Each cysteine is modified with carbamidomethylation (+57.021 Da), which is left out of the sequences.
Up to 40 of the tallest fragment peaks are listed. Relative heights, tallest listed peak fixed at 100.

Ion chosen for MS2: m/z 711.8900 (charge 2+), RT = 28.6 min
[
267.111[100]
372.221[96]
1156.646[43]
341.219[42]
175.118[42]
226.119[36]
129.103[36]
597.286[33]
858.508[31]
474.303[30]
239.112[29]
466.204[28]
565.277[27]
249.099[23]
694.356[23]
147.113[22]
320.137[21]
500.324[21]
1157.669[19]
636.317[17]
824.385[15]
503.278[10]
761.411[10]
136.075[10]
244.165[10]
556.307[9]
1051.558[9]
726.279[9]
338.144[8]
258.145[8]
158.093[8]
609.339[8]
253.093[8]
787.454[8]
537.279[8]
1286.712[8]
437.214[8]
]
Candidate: HEAQVATSVKPQK
Confidence: 99%
Other candidates: none close
Modifications: none
Calculated monoisotopic mass: 1421.7627 Da
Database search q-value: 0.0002
Neutral mass: 1421.765 Da
Fragment ions:
[
267.111[100] b2
372.221[96] y3
1156.646[43] y11
341.219[42] ?
175.118[42] ?
226.119[36] int(PQ)
129.103[36] y1-H2O
597.286[33] ?
858.508[31] y8
474.303[30] ?
239.112[29] a2
466.204[28] b4
565.277[27] b5
249.099[23] b2-H2O
694.356[23] ?
147.113[22] y1
320.137[21] b3-H2O
500.324[21] y4
1157.669[19] ?
636.317[17] b6
824.385[15] b8
503.278[10] ?
761.411[10] ?
136.075[10] ?
244.165[10] ?
556.307[9] ?
1051.558[9] b10
726.279[9] ?
338.144[8] b3
258.145[8] y2-NH3
158.093[8] ?
609.339[8] ?
253.093[8] ?
787.454[8] y7
537.279[8] a5
1286.712[8] ?
437.214[8] ?
]

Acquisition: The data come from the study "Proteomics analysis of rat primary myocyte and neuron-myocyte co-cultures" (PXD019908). The sample was prepared from Rattus norvegicus. Sample details: material: neonatal cardiomyocyte and sympathetic neuron co-culture cells; treatment: co-culture with sympathetic stellate neurons. Peptides were generated by digestion with trypsin. MS instrument: Q Exactive.